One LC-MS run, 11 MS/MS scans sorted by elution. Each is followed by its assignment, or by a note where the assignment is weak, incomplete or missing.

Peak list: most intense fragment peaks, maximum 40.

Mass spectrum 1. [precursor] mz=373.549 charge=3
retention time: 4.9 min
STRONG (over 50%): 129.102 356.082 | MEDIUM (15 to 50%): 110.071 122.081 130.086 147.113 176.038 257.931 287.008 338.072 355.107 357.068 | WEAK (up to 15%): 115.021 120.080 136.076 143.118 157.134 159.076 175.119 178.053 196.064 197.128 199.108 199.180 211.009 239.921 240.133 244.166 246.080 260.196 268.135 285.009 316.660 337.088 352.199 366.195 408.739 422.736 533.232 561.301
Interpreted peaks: none
Top hit: unknown

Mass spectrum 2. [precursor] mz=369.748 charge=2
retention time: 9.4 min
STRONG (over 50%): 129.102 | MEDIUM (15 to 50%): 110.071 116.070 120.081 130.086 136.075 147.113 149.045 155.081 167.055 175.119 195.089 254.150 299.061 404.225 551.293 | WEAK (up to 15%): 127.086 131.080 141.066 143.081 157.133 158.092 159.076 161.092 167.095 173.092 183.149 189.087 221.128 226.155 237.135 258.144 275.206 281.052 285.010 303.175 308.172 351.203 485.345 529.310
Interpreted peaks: none
Top hit: unassigned

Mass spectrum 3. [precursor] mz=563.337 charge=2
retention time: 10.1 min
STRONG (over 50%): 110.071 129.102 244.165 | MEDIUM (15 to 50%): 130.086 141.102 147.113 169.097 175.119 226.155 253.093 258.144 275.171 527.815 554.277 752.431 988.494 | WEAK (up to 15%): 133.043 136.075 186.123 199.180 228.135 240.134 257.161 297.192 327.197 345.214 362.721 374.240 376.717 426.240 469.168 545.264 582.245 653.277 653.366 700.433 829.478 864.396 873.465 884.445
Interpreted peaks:
m/z 147.113: y1 +K
m/z 275.171: y3 +GA
m/z 700.433: y8
m/z 829.478: y9 +E
m/z 226.155: b2 +KP
m/z 297.192: b3 +A
m/z 129.102: y1-18
m/z 130.086: y1-17
m/z 257.161: y3-18
m/z 258.144: y3-17
m/z 228.135: internal GLG
Top hit: KPAEAALGLGAK
Conf.: 0.85
Also possible: other (prob. 0.15)

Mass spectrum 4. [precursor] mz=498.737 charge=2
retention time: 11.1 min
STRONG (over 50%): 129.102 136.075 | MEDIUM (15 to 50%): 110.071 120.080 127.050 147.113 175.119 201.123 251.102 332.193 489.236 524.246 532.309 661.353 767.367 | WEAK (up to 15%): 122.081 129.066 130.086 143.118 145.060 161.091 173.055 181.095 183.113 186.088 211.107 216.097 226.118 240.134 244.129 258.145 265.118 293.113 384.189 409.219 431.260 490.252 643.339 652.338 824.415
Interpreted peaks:
m/z 147.113: y1 +K
m/z 332.193: y3 +GQ
m/z 431.260: y4 +V
m/z 532.309: y5 +T
m/z 661.353: y6 +E
m/z 824.415: y7 +Y
m/z 173.055: b2 +GD
m/z 129.102: y1-18
m/z 130.086: y1-17
m/z 258.145: y2-17
m/z 643.339: y6-18
m/z 145.060: a2
m/z 136.075: Imm-Y
Top hit: GDYETVGQK
Conf.: 0.98
Also possible: nothing close

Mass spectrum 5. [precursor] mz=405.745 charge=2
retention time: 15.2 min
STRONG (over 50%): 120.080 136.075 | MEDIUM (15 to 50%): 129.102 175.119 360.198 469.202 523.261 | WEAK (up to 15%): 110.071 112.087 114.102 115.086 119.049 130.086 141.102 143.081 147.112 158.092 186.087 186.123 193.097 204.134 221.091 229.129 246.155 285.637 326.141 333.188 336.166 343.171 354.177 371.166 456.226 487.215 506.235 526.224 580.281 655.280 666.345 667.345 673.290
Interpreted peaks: none
Top hit: no peptide assigned

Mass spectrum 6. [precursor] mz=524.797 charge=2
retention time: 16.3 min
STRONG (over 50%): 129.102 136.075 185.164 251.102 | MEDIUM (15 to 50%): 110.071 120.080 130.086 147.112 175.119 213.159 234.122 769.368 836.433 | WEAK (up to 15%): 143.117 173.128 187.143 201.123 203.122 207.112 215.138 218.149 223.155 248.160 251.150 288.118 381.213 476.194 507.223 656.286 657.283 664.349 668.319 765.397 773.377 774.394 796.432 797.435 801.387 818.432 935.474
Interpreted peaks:
m/z 147.112: y1 +K
m/z 248.160: y2 +T
m/z 664.349: y6
m/z 765.397: y7 +T
m/z 836.433: y8 +A
m/z 213.159: b2 +IV
m/z 129.102: y1-18
m/z 130.086: y1-17
m/z 185.164: a2
Top hit: IVATSTDLTK
Conf.: 0.95
Also possible: nothing close

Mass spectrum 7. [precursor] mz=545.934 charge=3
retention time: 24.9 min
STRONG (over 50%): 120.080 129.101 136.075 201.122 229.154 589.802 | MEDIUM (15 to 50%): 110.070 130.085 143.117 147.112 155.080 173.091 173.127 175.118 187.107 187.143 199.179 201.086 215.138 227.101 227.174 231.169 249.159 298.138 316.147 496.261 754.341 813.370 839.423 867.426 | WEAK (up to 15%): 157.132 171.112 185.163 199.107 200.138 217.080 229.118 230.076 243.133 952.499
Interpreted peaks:
m/z 147.112: y1 +K
m/z 839.423: y7
m/z 952.499: y8 +I
m/z 589.802: y10(2+) +PE
m/z 230.076: b2 +ND
m/z 129.101: y1-18
m/z 130.085: y1-17
m/z 136.075: Imm-Y
Top hit: NDDIPEIGKENTYK
Conf.: 0.90
Also possible: nothing close

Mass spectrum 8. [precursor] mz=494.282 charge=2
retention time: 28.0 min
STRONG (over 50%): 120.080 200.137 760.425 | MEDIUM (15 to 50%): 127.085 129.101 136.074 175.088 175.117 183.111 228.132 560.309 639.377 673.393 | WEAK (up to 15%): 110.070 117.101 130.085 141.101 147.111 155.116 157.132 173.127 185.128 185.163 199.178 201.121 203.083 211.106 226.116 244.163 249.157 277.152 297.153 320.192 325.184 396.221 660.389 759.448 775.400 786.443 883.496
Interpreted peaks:
m/z 175.117: y1 +R
m/z 560.309: y5
m/z 673.393: y6 +I
m/z 760.425: y7 +S
m/z 228.132: b2 +NI
m/z 211.106: b2-17
m/z 297.153: b3-18
m/z 200.137: a2
Top hit: NISISNIAR
Conf.: 0.85
Also possible: other (prob. 0.15)

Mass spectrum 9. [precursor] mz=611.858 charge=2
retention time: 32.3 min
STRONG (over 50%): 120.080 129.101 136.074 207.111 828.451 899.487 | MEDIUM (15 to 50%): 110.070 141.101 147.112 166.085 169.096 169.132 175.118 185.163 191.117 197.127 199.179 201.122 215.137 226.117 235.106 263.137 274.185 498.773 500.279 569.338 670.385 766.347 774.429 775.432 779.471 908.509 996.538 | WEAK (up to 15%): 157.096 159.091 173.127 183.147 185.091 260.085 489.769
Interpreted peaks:
m/z 175.118: y1 +R
m/z 274.185: y2 +V
m/z 500.279: y4 +PE
m/z 670.385: y6 +GL
m/z 828.451: y8 +GT
m/z 899.487: y9 +A
m/z 996.538: y10 +P
m/z 498.773: y10(2+)
m/z 489.769: y10-18(2+)
m/z 199.179: a2
m/z 226.117: internal PAG
Top hit: LIPAGTGLPEVR
Conf.: 0.95
Also possible: nothing close

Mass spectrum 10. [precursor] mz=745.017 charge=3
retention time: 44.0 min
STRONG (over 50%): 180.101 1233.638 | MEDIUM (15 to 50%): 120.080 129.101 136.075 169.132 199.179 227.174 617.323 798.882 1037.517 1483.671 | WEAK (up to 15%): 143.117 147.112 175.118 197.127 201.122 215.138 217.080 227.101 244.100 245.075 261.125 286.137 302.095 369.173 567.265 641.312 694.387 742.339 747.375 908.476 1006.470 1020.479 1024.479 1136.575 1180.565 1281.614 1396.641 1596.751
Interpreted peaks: none
Top hit: no reliable match

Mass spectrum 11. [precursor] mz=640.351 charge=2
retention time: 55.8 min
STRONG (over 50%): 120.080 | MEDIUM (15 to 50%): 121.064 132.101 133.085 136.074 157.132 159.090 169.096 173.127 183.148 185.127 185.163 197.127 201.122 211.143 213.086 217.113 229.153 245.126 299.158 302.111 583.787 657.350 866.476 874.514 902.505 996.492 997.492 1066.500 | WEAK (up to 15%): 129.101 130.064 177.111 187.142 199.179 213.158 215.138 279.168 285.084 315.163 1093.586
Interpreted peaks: none
Top hit: no confident match

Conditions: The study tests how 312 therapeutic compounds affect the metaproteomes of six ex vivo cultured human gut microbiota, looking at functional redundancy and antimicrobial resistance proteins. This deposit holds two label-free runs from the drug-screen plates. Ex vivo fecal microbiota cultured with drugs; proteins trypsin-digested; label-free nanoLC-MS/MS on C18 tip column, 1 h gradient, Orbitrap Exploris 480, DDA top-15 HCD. The protease here was trypsin. Instrument: Orbitrap Exploris 480 (fragmentation by HCD).